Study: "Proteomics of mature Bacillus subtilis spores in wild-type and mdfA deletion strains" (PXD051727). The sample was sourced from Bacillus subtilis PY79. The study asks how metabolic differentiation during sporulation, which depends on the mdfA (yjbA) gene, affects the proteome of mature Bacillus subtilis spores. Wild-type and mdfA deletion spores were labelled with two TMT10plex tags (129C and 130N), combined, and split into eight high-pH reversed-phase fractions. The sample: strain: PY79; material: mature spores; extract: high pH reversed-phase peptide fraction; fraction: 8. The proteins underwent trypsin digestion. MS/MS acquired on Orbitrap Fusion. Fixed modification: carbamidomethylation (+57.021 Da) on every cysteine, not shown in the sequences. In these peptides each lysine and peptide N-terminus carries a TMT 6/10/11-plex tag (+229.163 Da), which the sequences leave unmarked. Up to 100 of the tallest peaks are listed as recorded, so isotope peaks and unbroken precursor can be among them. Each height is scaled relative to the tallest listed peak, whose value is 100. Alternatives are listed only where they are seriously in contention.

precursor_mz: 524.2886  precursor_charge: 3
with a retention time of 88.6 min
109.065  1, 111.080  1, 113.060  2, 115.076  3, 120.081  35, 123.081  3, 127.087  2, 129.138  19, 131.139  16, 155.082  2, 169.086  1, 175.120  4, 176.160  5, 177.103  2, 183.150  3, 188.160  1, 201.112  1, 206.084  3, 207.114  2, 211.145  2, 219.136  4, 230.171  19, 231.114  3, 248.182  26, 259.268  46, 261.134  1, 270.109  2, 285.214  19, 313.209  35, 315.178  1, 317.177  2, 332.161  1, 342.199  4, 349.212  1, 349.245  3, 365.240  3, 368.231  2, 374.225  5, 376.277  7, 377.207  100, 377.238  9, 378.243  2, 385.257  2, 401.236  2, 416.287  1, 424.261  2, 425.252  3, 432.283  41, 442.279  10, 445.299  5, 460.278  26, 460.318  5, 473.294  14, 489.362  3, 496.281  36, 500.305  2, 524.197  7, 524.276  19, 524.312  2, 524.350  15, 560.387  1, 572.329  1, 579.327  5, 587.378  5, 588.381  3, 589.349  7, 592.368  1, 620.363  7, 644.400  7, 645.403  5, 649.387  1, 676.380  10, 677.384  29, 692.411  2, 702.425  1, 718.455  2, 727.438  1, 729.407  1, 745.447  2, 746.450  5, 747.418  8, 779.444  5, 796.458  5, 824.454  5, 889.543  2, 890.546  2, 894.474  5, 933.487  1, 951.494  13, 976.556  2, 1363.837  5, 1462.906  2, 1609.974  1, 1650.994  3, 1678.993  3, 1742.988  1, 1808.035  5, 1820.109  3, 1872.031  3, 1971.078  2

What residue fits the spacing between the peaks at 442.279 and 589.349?
Measured gap 147.070 versus residue mass 147.068: a match to phenylalanine (F).

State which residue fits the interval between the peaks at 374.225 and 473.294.
The spacing comes out at 99.069. That corresponds to valine (V), residue mass 99.068.

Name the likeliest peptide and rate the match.
GSVFGFASFGPIR
Conf.: confident

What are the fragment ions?
175.120 -> y_1, 385.257 -> y_3, 442.279 -> y_4, 589.349 -> y_5, 676.380 -> y_6, 747.418 -> y_7, 374.225 -> b_2, 473.294 -> b_3, 620.363 -> b_4, 677.384 -> b_5, 824.454 -> b_6, 368.231 -> y_3-NH3, 425.252 -> y_4-NH3, 729.407 -> y_7-H2O, 445.299 -> a_3, 592.368 -> a_4, 649.387 -> a_5, 796.458 -> a_6, 120.081 -> F immonium, 230.171 -> cleaved tag, 129.138 -> reporter ion, 131.139 -> reporter ion

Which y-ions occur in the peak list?
y1, y3, y4, y5, y6 and y7.

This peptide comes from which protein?
Uncharacterized N-acetyltransferase YuaI (yuaI, O32075), residues 64 to 76.